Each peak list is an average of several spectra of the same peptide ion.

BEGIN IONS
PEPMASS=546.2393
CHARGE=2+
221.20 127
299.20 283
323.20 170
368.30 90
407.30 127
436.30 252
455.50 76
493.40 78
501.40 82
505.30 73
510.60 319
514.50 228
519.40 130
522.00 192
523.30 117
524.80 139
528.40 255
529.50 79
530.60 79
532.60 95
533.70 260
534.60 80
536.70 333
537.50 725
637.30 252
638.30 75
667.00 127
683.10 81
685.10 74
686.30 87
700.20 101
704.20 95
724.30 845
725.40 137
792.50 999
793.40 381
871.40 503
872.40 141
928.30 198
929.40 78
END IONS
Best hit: YGFSDDIM(+15.99)K
Posterior probability: 99%
Formula: C48H70N10O17S; Calculated mass: 1090.4641 Da; Intensity explained: 43%; Protein: Mitochondrial import inner membrane translocase subunit tim54 (tim54, O94624)
Annotation: 221.20 -> b2+, 368.30 -> b3+, 407.30 -> y3+, 436.30 -> y7++, 505.30 -> y4-NH3+, 537.50 -> p-H2O++, 637.30 -> y5+, 638.30 -> y5+ iso1, 685.10 -> b6+, 724.30 -> y6+, 725.40 -> y6+ iso1, 871.40 -> y7+, 872.40 -> y7+ iso1, 928.30 -> y8+, 929.40 -> y8+ iso1

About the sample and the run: The biological material was derived from Schizosaccharomyces pombe. The peptide ions were fragmented by CID. The fragment scans are low resolution (about ±0.5 m/z).